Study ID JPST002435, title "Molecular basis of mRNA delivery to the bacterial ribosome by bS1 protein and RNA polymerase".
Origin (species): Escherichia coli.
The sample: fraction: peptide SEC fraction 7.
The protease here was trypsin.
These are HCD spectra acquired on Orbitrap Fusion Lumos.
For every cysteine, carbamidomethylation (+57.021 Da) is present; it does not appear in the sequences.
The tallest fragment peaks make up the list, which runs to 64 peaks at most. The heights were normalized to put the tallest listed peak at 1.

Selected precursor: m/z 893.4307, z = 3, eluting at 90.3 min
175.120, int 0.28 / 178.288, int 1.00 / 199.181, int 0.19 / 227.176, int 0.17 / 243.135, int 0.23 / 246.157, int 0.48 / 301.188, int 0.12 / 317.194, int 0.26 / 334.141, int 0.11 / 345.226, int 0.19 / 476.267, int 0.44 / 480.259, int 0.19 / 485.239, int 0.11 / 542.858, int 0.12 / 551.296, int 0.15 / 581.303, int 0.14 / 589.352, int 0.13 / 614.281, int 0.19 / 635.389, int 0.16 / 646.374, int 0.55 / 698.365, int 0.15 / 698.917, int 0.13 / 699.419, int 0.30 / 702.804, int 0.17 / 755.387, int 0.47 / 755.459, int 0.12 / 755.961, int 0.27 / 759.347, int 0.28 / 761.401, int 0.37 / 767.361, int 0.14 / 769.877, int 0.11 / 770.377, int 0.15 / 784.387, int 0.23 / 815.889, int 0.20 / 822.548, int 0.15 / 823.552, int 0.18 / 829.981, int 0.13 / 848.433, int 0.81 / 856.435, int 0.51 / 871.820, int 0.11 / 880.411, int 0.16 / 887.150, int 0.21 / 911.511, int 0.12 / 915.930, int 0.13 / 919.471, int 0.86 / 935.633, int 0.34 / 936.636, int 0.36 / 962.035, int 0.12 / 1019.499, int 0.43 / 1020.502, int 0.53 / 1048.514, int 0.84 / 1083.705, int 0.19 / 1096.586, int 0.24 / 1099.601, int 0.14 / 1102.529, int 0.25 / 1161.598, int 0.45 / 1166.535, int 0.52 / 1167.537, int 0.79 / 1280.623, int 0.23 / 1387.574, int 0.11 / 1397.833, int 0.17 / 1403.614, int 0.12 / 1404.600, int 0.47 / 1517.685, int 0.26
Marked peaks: y1 +R 175.120, y2 +A 246.157, y3 +V 345.226, y4 +M 476.267, y5 +I 589.352, y6 +G 646.374, y7 +D 761.401, y8 +S 848.433, y9 +A 919.471, y10 +E 1048.514, y11 +L 1161.598, y11²⁺ 581.303, b2 +IE 243.135, b4 +NQ 485.239, b5 +E 614.281, b7 +GL 784.387, b12 1404.600, b13 +I 1517.685, b7-NH3 767.361, b12-NH3 1387.574, IL-CO internal 199.181, IL internal 227.176
Proposed peptide: IENQEGLNN(deam)FDEILEASDGIMVAR
Estimated probability: 0.55
Also possible: IENQEGLN(deam)NFDEILEASDGIMVAR (0.40)
Same sequence; the site is what is uncertain.
Source protein: Pyruvate kinase I (pykF, P0AD62) | Protein positions: 221-244 | Organism: Escherichia coli | Precursor neutral mass: 2677.270 Da